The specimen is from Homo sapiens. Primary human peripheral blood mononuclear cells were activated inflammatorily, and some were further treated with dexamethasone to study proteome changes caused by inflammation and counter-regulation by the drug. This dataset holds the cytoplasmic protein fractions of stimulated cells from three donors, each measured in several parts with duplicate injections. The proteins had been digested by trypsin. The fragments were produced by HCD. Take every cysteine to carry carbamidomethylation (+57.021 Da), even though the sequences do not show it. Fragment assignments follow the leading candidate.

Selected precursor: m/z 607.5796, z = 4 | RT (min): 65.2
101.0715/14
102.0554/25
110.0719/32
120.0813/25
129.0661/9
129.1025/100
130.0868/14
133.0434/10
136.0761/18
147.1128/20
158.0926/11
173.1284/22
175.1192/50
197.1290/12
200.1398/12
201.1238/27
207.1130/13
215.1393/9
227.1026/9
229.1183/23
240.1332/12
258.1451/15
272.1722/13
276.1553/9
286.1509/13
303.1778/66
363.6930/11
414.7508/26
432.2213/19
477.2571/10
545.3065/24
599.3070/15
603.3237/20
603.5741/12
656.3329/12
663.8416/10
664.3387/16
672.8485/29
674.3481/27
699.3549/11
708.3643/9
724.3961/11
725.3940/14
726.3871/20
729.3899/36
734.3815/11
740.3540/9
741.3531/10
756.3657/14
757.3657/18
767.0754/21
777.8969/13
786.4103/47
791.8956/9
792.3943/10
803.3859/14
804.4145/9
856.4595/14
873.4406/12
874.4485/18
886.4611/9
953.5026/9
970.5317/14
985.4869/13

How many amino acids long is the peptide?
Residues: 19.

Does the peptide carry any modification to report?
None to report.

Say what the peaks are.
- Q immonium, 101.0715
- E immonium, 102.0554
- y1-NH3, 158.0926
- internal-SL-CO, 173.1284
- y1, 175.1192
- internal-SL, 201.1238
- b2-H2O, 240.1332
- b2, 258.1451
- y2-NH3, 286.1509
- y2, 303.1778
- b6-NH3++, 363.6930
- y3, 432.2213
- b8-NH3++, 477.2571
- y4, 545.3065
- precursor-NH3++++, 603.3237
- precursor-NH3++++ M+1, 603.5741
- y5-H2O, 656.3329
- y10-H2O++, 663.8416
- y10-NH3++, 664.3387
- y10++, 672.8485
- y5, 674.3481
- b6-H2O, 725.3940
- y11++, 729.3899
- y18+++, 767.0754
- y12-NH3++, 777.8969
- y12++, 786.4103
- y6, 803.3859
- y14++, 886.4611
- b8-NH3, 953.5026
- b8, 970.5317

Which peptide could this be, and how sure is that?
KERLESLNIQREKEELEQR 0.99

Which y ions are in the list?
y1, y2, y3, y4, y5, y6, y10, y11, y12, y14 and y18.

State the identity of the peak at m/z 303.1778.
The identity of the m/z 303.1778 peak is y2: the last 2 residues (QR), charge 1+.

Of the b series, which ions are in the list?
b2 and b8.